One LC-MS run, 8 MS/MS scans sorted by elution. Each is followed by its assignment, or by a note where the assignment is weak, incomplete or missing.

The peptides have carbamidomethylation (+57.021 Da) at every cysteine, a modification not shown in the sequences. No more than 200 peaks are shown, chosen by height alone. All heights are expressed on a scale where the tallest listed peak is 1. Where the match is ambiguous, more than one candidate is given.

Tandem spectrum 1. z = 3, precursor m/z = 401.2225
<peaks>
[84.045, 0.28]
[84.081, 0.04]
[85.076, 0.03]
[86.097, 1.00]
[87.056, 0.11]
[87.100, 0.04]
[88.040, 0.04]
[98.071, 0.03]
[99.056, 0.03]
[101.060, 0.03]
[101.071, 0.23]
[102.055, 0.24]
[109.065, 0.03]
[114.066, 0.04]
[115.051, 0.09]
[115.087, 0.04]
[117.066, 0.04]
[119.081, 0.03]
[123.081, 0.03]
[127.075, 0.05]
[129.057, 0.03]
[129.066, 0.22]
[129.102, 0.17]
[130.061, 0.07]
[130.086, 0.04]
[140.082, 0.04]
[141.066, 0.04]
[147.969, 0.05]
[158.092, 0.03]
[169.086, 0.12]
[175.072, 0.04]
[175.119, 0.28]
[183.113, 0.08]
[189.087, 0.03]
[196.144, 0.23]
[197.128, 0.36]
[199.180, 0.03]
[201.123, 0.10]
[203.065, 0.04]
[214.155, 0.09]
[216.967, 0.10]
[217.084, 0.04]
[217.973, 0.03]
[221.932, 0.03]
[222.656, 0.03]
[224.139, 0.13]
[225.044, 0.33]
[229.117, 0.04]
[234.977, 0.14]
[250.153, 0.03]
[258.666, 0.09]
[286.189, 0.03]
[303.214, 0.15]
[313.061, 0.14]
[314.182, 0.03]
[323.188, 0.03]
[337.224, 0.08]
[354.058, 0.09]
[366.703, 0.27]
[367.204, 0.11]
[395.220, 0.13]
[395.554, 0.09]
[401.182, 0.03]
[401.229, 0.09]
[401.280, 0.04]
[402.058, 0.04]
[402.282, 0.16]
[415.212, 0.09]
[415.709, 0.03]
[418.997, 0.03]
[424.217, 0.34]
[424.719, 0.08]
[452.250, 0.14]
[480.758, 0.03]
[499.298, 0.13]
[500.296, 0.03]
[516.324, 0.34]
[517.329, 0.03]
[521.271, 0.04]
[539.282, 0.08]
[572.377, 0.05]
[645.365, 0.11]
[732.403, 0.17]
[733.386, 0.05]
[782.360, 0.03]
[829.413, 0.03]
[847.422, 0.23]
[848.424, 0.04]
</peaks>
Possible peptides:
1. QLLDSENVKR (confidence 0.99)
Calculated mass: 1200.6463 Da
Mass error: -0.5 ppm
Intensity explained: 62%
Species: Chlamydomonas reinhardtii
Order not shown by the fragments: Q1-L2, N7-V8
Peak annotations:
y1	175.119
y2	303.214
y4	516.324
y4^2	258.666
y5	645.365
y5^2	323.188
y6	732.403
y6^2	366.703
y7	847.422
y7^2	424.217
y8^2	480.758
y1-NH3	158.092
y2-NH3	286.189
y4-NH3	499.298
y4-NH3^2	250.153
y5-H2O^2	314.182
y7-H2O	829.413
y7-H2O^2	415.212
b2-H2O	224.139
b3-H2O	337.224
b4-H2O	452.250
b5-H2O	539.282
b7-H2O	782.360
a1	101.071
a2	214.155
p-H2O^3	395.220
internal DS-CO	175.072
internal SE-CO	189.087
internal LD-CO	201.123
internal DS	203.065
internal SE	217.084
internal LD	229.117
immonium E-H2O	84.045
immonium K-NH3	84.081
immonium L/I	86.097
immonium N	87.056
immonium D	88.040
immonium E	102.055
immonium L/I iso1	87.100
y6^2 iso1	367.204
p-H2O^3 iso1	395.554
y7^2 iso1	424.719
y4 iso1	517.329
y7 iso1	848.424

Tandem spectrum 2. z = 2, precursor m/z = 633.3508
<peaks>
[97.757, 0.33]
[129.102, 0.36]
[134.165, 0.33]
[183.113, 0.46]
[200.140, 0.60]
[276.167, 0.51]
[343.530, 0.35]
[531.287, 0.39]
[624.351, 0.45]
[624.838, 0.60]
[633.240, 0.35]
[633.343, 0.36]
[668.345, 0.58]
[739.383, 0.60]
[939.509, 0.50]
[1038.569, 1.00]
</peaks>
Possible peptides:
1. QVVSIAHGGLER (confidence 0.90)
Calculated mass: 1264.6888 Da
Mass error: -1.4 ppm
Intensity explained: 54%
Species: Chlamydomonas reinhardtii
Order not shown by the fragments: Q1-V2, V3-I5, G8-R12
Peak annotations:
y5	531.287
y6	668.345
y7	739.383
y10	1038.569
a2	200.140
p-H2O^2	624.351
p-NH3^2	624.838

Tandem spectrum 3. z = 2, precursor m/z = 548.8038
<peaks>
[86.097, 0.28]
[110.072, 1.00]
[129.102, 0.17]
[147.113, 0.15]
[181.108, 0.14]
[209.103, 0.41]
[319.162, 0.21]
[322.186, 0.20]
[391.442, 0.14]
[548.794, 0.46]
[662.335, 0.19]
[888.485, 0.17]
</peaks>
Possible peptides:
1. HAILTIEGDK (confidence 0.99)
Calculated mass: 1095.5924 Da
Mass error: +0.6 ppm
Intensity explained: 78%
Species: Chlamydomonas reinhardtii
Order not shown by the fragments: H1-A2, T5-E7, G8-D9
Peak annotations:
y1	147.113
y3	319.162
y6	662.335
b2	209.103
b3	322.186
y1-H2O	129.102
a2	181.108
immonium L/I	86.097
immonium H	110.072

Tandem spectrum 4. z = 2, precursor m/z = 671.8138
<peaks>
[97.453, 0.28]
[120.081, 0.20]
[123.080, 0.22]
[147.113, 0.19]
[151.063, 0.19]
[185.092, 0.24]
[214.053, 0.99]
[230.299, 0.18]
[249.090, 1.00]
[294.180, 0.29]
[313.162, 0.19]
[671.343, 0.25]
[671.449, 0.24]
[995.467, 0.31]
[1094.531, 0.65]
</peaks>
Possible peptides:
1. TM(+15.99)VTDEGDAIFK (confidence 0.90)
Calculated mass: 1341.6122 Da
Mass error: +0.6 ppm
Intensity explained: 53%
Species: Chlamydomonas reinhardtii
Order not shown by the fragments: T1-M2, T4-I10
Peak annotations:
y1	147.113
y2	294.180
y9	995.467
y10	1094.531
b2	249.090
b2-CH4SO	185.092
immonium F	120.081

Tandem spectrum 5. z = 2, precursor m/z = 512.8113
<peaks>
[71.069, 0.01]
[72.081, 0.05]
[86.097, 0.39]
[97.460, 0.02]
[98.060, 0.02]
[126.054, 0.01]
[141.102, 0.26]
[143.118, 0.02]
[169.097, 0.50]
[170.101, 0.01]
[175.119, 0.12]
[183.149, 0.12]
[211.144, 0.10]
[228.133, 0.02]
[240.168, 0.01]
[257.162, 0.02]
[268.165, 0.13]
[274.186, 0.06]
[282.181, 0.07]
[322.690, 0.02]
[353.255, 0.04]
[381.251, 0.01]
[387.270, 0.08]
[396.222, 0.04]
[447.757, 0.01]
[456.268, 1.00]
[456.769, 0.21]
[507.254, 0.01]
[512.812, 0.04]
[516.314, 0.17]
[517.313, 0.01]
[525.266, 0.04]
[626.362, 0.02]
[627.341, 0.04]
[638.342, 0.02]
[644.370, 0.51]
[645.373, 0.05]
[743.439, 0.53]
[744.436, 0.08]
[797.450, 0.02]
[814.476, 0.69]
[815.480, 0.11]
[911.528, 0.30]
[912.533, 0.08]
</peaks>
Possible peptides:
1. IPAVQEIVR (confidence 0.99)
Calculated mass: 1023.6077 Da
Mass error: +0.4 ppm
Intensity explained: 98%
Order not shown by the fragments: none
Peak annotations:
y1	175.119
y2	274.186
y3	387.270
y4	516.314
y5	644.370
y5^2	322.690
y6	743.439
y7	814.476
y8	911.528
y8^2	456.268
b2	211.144
b3	282.181
b4	381.251
y2-NH3	257.162
y5-H2O	626.362
y5-NH3	627.341
y7-NH3	797.450
y8-NH3^2	447.757
a2	183.149
a4	353.255
p^2	512.812
internal PA-CO	141.102
internal PA	169.097
internal VQ	228.133
internal PAV	268.165
internal PAVQ	396.222
internal PAVQE	525.266
immonium V	72.081
immonium L/I	86.097
internal PA iso1	170.101
y8^2 iso1	456.769
y4 iso1	517.313
y5 iso1	645.373
y6 iso1	744.436
y7 iso1	815.480
y8 iso1	912.533

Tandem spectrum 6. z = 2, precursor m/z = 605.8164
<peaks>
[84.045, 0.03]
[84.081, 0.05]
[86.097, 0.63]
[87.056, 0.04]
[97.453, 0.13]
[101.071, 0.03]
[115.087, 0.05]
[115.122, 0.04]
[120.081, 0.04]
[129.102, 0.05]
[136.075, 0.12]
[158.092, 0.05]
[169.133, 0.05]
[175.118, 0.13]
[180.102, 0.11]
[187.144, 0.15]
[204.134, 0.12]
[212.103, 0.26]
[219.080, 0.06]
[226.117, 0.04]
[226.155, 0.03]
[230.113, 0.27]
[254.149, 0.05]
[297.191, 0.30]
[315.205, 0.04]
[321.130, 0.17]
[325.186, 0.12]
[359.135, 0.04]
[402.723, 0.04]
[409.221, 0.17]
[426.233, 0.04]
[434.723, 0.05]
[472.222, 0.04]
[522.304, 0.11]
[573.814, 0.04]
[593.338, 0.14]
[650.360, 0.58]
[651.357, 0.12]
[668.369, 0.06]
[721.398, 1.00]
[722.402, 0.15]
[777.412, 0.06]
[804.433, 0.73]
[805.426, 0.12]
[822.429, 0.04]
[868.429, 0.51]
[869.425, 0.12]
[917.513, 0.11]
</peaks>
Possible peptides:
1. AGTIM(+15.99)AGALSFR (confidence 0.99)
Calculated mass: 1209.6176 Da
Mass error: +0.5 ppm
Intensity explained: 73%
Species: Chlamydomonas reinhardtii
Order not shown by the fragments: A1-T3, S10-F11
Peak annotations:
y1	175.118
y3	409.221
y4	522.304
y5	593.338
y6	650.360
y7	721.398
y8	868.429
y8^2	434.723
b3	230.113
y1-NH3	158.092
y8-CH4SO	804.433
y8-CH4SO^2	402.723
y9-CH4SO	917.513
b3-H2O	212.103
b4-H2O	325.186
b5-CH4SO	426.233
b5-H2O	472.222
a2	101.071
p-CH4SO^2	573.814
internal M(+15.99)A	219.080
immonium L/I	86.097
immonium F	120.081
y7 iso1	722.402
y8 iso1	869.425

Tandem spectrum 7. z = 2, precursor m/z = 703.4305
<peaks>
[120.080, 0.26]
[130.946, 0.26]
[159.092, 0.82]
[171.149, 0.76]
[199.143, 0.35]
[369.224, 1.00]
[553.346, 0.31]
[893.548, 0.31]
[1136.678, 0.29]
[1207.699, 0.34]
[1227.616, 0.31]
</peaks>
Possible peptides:
1. VVAGSVLQVALPPR (confidence 0.90)
Calculated mass: 1404.8453 Da
Mass error: +0.8 ppm
Intensity explained: 67%
Species: Chlamydomonas reinhardtii
Order not shown by the fragments: G4-V6, L7-V9, A10-L11, P12-R14
Peak annotations:
y3	369.224
y5	553.346
y8	893.548
y11	1136.678
y12	1207.699
b2	199.143
a2	171.149

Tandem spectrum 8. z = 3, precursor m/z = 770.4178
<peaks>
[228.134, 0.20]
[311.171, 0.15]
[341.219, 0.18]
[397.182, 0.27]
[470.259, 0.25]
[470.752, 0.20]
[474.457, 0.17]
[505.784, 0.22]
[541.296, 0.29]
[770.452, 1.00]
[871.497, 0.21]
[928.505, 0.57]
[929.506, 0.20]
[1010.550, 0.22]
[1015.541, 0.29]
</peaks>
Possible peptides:
1. LVQLEQEVAAAAASGTPVNIAEK (confidence 0.60)
Peak annotations:
y8	871.497
y9	928.505
y10	1015.541
b3	341.219
b9	1010.550
internal VQ	228.134
internal PVN	311.171
internal VQLE	470.259
y9 iso1	929.506

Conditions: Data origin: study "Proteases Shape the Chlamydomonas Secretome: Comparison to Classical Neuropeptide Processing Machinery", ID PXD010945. The specimen is from Chlamydomonas reinhardtii. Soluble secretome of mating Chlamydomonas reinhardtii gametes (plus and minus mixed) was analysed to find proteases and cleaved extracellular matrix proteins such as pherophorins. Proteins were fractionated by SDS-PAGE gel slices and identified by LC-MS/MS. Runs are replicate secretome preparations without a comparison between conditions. Sample conditions: material: soluble secretome of mating gametes; extract: SDS-PAGE gel slice, tryptic digest. The proteins had been digested by trypsin. Measured on Orbitrap Fusion.